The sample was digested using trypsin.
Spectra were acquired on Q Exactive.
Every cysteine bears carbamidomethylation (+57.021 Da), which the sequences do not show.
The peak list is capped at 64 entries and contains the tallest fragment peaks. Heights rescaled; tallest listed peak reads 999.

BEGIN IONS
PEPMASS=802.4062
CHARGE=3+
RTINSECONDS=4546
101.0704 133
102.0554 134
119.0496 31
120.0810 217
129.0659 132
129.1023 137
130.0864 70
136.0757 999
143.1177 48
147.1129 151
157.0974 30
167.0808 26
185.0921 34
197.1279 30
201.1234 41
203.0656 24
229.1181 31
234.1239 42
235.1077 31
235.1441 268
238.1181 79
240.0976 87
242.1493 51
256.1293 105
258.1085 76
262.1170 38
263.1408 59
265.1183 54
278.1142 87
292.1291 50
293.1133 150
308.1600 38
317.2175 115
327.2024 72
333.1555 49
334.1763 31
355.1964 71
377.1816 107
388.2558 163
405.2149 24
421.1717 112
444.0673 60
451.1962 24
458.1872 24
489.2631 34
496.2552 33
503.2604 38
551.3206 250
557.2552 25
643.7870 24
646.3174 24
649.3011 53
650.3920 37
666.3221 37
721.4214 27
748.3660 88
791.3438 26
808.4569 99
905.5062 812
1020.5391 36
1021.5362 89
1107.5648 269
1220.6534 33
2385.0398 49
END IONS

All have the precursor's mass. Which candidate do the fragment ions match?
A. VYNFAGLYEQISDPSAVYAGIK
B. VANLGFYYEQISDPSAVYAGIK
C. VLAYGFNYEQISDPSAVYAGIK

Selected: A, VYNFAGLYEQISDPSAVYAGIK.

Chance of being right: 0.99
Peak assignments:
101.0704 immonium Q
102.0554 immonium E
120.0810 immonium F
129.0659 int. AG
129.1023 y1-H2O
130.0864 y1-NH3
136.0757 immonium Y
147.1129 y1
157.0974 int. PS-CO
167.0808 int. PS-H2O
185.0921 int. PS
201.1234 int. IS
203.0656 int. SD
234.1239 int. NF-CO
235.1077 int. YA
235.1441 a2
238.1181 int. PSA-H2O
240.0976 int. EQ-H2O
242.1493 int. QI
256.1293 int. PSA
258.1085 int. EQ
262.1170 int. NF
263.1408 b2
265.1183 int. YE-CO
278.1142 int. YN
292.1291 int. YAG
293.1133 int. YE
317.2175 y3
333.1555 int. NFA
334.1763 int. GLY
355.1964 int. PSAV
377.1816 b3
388.2558 y4
405.2149 int. AGLY
421.1717 int. YEQ
551.3206 y5
650.3920 y6
721.4214 y7
748.3660 b7-NH3
808.4569 y8
905.5062 y9
1020.5391 y10
1107.5648 y11
1220.6534 y12